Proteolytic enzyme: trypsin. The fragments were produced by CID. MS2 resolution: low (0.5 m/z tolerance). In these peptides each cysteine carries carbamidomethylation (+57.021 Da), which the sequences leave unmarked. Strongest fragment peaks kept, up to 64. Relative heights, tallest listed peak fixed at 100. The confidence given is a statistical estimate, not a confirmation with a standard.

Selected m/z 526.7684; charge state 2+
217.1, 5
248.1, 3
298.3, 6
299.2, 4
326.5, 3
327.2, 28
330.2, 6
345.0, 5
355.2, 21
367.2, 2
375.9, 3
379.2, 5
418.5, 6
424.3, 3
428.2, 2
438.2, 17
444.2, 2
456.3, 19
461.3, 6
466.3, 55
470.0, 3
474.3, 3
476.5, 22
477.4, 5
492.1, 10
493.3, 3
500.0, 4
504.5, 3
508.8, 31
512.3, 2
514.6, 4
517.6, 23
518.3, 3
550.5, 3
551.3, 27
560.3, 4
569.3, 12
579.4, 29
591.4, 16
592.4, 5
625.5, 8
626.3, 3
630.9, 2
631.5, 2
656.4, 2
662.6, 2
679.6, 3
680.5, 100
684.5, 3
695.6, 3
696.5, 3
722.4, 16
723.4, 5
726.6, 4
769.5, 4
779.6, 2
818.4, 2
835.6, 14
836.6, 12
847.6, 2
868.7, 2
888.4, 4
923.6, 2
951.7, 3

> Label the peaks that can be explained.
248.1: y2 +TK, 379.2: y3 +M, 466.3: y4 +S, 579.4: y5 +I, 680.5: y6 +T, 779.6: y7 +V, 923.6: y9 +SG, 217.1: b2 +ES, 474.3: b5 +GVT, 818.4: y8-H2O, 355.2: b4-H2O, 456.3: b5-H2O, 569.3: b6-H2O, 656.4: b7-H2O, 888.4: b9-H2O, 517.6: precursor-H2O²⁺

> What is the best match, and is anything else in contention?
#1 ESGVTISMTK 99%